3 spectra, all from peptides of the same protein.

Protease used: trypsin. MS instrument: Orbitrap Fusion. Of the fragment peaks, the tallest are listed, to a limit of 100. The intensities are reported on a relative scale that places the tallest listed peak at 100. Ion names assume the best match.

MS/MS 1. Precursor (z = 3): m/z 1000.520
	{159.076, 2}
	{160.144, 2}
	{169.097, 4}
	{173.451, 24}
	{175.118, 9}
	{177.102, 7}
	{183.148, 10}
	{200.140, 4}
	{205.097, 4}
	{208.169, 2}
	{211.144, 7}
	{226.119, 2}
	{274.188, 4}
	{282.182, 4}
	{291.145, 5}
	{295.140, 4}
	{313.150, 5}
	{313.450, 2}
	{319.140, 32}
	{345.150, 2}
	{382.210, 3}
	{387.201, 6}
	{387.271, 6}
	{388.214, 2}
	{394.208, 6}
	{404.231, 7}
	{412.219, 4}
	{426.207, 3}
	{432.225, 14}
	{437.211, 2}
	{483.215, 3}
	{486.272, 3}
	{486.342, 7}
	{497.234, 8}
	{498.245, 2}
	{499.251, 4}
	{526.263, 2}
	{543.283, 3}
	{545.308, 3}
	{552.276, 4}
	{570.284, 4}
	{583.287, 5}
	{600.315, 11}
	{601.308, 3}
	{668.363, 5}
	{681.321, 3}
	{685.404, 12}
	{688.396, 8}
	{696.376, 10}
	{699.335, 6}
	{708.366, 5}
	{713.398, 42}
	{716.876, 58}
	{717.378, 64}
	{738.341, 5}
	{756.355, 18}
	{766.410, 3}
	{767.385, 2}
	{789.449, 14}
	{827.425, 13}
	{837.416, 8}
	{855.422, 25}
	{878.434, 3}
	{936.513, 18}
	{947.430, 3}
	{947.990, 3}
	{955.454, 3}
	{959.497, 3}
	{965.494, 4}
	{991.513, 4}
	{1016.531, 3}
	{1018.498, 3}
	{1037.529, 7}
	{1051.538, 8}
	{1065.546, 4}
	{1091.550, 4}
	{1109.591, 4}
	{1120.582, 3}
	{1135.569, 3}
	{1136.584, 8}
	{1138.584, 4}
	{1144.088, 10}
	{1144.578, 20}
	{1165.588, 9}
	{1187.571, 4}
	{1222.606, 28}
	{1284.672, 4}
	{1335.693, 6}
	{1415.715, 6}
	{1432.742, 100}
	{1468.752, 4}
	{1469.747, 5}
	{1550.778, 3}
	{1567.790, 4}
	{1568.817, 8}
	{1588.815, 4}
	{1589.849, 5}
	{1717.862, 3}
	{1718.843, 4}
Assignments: y1 +R = 175.12; y2 +V = 274.19; y3 +L = 387.27; y4 +V = 486.34; y6 +SD = 688.40; y7 +T = 789.45; y8 +F = 936.51; y9 +D = 1051.54; y10 +N = 1165.59; y10++ = 583.29; y11 +G = 1222.61; y12 +L = 1335.69; y13 +P = 1432.74; y13++ = 716.88; y14++ +V = 766.41; y15 +G = 1588.82; y16 +E = 1717.86; y23++ = 1144.09; y26++ +PAI = 1284.67; b2 +GF = 205.10; b3 +N = 319.14; b4 +L = 432.23; b6 +PA = 600.32; b7 +I = 713.40; b16 = 1468.75; b17 +V = 1567.79; y13-NH3 = 1415.72; y13-NH3++ = 708.37; y23-NH3++ = 1135.57; b7-NH3 = 696.38; b17-NH3 = 1550.78; a2 = 177.10; a3 = 291.15; a4 = 404.23; a7 = 685.40; int(SA) = 159.08; int(PA) = 169.10; int(LP-CO) = 183.15; int(LP) = 211.14; int(PAG) = 226.12; int(LPA) = 282.18; int(PAGS) = 313.15; int(PLGN) = 382.21; int(PAGSV) = 412.22; int(PLGND) = 497.23; int(PAGSVS) = 499.25; y13++ isotope = 717.38; b16 isotope = 1469.75
Match: GFNLPAIPAGSVSAEGVPLGNDFTSDVLVR (0.99)

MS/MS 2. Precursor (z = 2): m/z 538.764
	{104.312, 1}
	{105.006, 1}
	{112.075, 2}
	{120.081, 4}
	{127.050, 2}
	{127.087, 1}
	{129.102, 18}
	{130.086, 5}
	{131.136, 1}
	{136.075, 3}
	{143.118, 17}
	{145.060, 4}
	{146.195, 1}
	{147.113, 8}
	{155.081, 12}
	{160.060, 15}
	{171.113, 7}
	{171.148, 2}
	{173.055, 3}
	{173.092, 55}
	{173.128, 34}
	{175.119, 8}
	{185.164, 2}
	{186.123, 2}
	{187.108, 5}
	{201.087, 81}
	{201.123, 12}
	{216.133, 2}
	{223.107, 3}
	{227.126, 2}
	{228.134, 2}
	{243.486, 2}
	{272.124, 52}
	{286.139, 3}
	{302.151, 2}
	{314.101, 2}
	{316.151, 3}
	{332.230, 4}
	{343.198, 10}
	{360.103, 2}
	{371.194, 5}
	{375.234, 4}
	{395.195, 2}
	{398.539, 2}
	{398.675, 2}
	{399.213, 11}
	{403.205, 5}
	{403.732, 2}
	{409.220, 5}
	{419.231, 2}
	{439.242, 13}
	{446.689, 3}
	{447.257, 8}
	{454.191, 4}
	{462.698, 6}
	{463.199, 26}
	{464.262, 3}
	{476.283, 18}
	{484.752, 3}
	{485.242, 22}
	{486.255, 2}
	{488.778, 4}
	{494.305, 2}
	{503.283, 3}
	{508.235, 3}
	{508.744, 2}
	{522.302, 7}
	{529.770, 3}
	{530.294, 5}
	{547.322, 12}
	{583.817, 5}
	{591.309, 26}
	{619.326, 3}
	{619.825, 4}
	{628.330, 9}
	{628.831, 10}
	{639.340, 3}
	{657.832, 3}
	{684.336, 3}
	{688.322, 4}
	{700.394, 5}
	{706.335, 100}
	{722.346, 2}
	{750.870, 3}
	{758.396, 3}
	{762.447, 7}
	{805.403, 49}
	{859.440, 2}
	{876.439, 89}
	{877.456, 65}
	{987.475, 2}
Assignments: y1 +R = 175.12; y3 +TV = 375.23; y4 +T = 476.28; y5 +D = 591.31; y6 +D = 706.34; y7 +V = 805.40; y7++ = 403.21; y8 +A = 876.44; b2 +AE = 201.09; b3 +A = 272.12; b4 +V = 371.19; y6-H2O = 688.32; y9-H2O = 987.48; a2 = 173.09; a4 = 343.20; int(AV-CO) = 143.12; int(AV) = 171.11; int(TV-CO) = 173.13; int(TV) = 201.12; int(AVD) = 286.14
Match: AEAVDDTTVR (0.99)

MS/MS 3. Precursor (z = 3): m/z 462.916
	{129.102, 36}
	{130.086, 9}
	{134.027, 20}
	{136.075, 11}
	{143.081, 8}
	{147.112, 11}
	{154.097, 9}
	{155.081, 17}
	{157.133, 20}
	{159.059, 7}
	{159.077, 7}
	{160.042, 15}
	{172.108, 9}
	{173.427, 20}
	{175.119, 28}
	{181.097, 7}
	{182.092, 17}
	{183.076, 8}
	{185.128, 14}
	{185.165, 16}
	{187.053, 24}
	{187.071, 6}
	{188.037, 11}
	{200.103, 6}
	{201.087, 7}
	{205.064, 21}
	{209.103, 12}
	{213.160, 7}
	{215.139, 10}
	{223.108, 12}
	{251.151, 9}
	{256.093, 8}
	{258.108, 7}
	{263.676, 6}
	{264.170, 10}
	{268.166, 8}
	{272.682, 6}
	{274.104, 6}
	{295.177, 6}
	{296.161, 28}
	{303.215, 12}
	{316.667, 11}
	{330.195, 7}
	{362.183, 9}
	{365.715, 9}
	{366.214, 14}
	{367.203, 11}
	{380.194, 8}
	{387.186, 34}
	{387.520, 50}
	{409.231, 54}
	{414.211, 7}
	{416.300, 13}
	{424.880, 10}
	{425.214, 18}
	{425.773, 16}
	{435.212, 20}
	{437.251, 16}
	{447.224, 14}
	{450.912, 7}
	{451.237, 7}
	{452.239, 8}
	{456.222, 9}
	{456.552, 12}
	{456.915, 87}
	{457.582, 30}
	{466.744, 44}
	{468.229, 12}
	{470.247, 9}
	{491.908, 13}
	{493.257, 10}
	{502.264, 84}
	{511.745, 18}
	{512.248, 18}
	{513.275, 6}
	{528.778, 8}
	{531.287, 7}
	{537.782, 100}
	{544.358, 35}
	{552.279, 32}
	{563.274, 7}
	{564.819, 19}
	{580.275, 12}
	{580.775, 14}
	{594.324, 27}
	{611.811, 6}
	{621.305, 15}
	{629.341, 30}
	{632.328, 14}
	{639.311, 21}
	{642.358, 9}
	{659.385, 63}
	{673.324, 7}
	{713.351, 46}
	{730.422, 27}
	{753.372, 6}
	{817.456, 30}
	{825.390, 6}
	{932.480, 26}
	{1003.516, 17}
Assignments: y1 +K = 147.11; y2 +R = 303.22; y3 +L = 416.30; y4 +Q = 544.36; y4++ = 272.68; y5 +D = 659.39; y5++ = 330.20; y6 +A = 730.42; y6++ = 365.72; y7 +S = 817.46; y7++ = 409.23; y8 +D = 932.48; y8++ = 466.74; y9 +A = 1003.52; y9++ = 502.26; y10++ +A = 537.78; y11++ +L = 594.32; b2 +QA = 200.10; y1-H2O = 129.10; y1-NH3 = 130.09; y4-NH3++ = 264.17; y5-NH3 = 642.36; y9-H2O++ = 493.26; y10-H2O++ = 528.78; b2-H2O = 182.09; b2-NH3 = 183.08; b3-H2O = 295.18; b3-NH3 = 296.16; b4-H2O = 366.21; b4-NH3 = 367.20; b5-H2O = 437.25; b6-H2O = 552.28; b7-H2O = 639.31; b12-H2O++ = 611.81; a2 = 172.11; p-H2O+++ = 456.92; int(AA) = 143.08; int(AL-CO) = 157.13; int(SA) = 159.08; int(AL) = 185.13; int(AD) = 187.07; int(ADS-H2O) = 256.09; int(AAD) = 258.11; int(ADS) = 274.10; int(DQLR) = 513.28
Match: QALAADSADQLRK (0.99)

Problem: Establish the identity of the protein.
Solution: ABC transporter, substrate-binding protein, family 5 (CLOSTASPAR_05210, C0D7G3, [Clostridium] asparagiforme).

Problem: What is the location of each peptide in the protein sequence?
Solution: AEAVDDTTVR (163-172), GFNLPAIPAGSVSAEGVPLGNDFTSDVLVR (288-317), QALAADSADQLRK (402-414).

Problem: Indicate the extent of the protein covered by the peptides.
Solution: 53 of 554 residues; coverage 10%.